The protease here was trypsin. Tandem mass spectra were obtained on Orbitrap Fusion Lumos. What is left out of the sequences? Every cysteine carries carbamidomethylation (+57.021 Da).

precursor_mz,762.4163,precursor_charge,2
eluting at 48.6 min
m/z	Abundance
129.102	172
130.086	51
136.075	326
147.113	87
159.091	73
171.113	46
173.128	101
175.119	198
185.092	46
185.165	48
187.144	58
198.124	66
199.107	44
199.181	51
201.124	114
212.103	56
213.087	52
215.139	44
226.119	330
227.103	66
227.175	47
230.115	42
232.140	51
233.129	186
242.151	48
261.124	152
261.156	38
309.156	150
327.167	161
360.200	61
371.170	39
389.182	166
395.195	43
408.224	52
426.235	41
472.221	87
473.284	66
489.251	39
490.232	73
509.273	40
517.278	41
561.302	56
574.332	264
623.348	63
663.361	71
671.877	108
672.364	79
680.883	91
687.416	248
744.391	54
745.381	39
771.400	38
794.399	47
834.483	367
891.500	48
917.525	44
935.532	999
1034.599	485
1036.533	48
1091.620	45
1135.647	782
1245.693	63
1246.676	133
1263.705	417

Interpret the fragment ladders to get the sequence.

The neutral mass of the precursor (m/z 762.4163, 2+) is 1522.818 Da.

The y ions, taken from the C-terminus, build up from water plus a proton (19.018):
y1 175.119: +156.101 = R
y2 232.140: +57.021 = G
y3 360.200: +128.060 = Q
y4 473.284: +113.084 = L/I
y5 574.332: +101.048 = T
y6 687.416: +113.084 = L/I
y7 834.483: +147.067 = F
y8 935.532: +101.049 = T
y9 1034.599: +99.067 = V
y10 1135.647: +101.048 = T
y11 1263.705: +128.058 = Q
Subtracting the last y ion from MH+: 260.12 = a gap that could be L/I + M(+15.99), or P + Y

We read the b series from the N-terminus, starting from a proton (1.007):
b2 261.124: +260.117 = a gap that could be L/I + M(+15.99), or P + Y
b3 389.182: +128.058 = Q
b4 490.232: +101.050 = T

Reading, N- to C-terminus: <260.117>QTVTFLTLQGR (unresolved stretches are given as masses). L = Leu or Ile.

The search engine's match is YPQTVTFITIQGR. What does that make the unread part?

YP weighs 260.116, for the gap of 260.117.
Peptide mass: 1522.814 Da (calculated).

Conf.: 0.99
Assigned peaks: 175.12 is y1 | 232.14 is y2 | 360.20 is y3 | 473.28 is y4 | 574.33 is y5 | 687.42 is y6 | 834.48 is y7 | 935.53 is y8 | 1034.60 is y9 | 1135.65 is y10 | 1263.71 is y11 | 680.88 is y12++ | 261.12 is b2 | 389.18 is b3 | 490.23 is b4 | 917.53 is y8-H2O | 1245.69 is y11-H2O | 1246.68 is y11-NH3 | 623.35 is y11-H2O++ | 671.88 is y12-H2O++ | 672.36 is y12-NH3++ | 371.17 is b3-H2O | 472.22 is b4-H2O | 233.13 is a2 | 173.13 is int TV-CO | 187.14 is int IT-CO | 198.12 is int PQ-CO | 201.12 is int TV | 212.10 is int QT-H2O | 215.14 is int IT | 226.12 is int PQ | 230.12 is int QT | 242.15 is int IQ | 309.16 is int PQT-H2O | 327.17 is int PQT | 426.24 is int PQTV | 136.08 is imm(Y)